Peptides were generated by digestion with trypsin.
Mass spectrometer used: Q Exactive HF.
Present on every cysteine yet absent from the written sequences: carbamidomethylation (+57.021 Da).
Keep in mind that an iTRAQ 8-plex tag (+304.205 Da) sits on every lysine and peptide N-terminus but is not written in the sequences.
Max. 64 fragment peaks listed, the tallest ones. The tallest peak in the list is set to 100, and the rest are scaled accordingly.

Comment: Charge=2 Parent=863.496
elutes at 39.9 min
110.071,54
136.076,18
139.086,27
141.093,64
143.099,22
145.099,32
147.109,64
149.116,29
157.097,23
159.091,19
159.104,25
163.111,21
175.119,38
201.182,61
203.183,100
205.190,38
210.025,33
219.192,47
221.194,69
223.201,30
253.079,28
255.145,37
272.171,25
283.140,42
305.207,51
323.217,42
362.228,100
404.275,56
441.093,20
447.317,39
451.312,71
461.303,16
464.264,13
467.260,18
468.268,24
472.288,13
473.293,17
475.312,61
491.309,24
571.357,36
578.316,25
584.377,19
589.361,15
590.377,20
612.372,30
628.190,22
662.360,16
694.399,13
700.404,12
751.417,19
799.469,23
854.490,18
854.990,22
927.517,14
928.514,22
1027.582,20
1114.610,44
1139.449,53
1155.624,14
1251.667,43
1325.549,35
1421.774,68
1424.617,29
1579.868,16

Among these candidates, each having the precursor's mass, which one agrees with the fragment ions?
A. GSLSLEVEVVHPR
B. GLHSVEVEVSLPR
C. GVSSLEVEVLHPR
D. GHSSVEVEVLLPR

B - GLHSVEVEVSLPR.

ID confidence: confident
Labelled peaks: 175.119 y1, 272.171 y2, 472.288 y4, 571.357 y5, 700.404 y6, 799.469 y7, 928.514 y8, 1027.582 y9, 1114.610 y10, 1251.667 y11, 362.228 b1, 475.312 b2, 612.372 b3, 927.517 b6, 464.264 b6^2, 1155.624 b8, 578.316 b8^2, 255.145 y2-17, 662.360 b10-18^2, 447.317 a2, 584.377 a3, 854.490 p-18^2, 854.990 p-17^2, 110.071 H immonium